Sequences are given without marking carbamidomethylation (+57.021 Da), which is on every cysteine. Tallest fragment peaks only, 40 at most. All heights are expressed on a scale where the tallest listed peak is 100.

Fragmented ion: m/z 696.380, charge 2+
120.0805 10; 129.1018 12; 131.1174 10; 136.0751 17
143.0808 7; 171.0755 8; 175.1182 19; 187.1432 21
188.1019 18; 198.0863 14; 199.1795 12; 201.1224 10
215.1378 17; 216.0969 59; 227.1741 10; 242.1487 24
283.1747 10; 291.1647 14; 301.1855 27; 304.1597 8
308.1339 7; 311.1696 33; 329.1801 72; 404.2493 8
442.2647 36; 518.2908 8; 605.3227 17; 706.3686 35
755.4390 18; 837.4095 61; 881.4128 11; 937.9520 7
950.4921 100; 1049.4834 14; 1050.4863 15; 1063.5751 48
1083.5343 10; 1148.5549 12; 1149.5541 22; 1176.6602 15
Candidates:
#1 NTLIIMTSNIGSK (weak, 50%)
#2 NTLLIMTSNIGSK (weak, 50%)
What each peak is, taking the likeliest candidate: y3 291.1647, y4 404.2493, y5 518.2908, y6 605.3227, y7 706.3686, y8 837.4095, y9 950.4921, y10 1063.5751, y11 1176.6602, b2 216.0969, b3 329.1801, b4 442.2647, y1-H2O 129.1018, b2-H2O 198.0863, b3-H2O 311.1696, a2 188.1019, a3 301.1855, int. TL-CO 187.1432, int. LI-CO 199.1795, int. TL 215.1378, int. LI 227.1741

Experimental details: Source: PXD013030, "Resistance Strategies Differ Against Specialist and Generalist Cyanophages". Sample conditions: organism: Synechococcus; treatment: cyanophage infection. The proteins were cleaved with trypsin. Instrument: Q Exactive, HCD.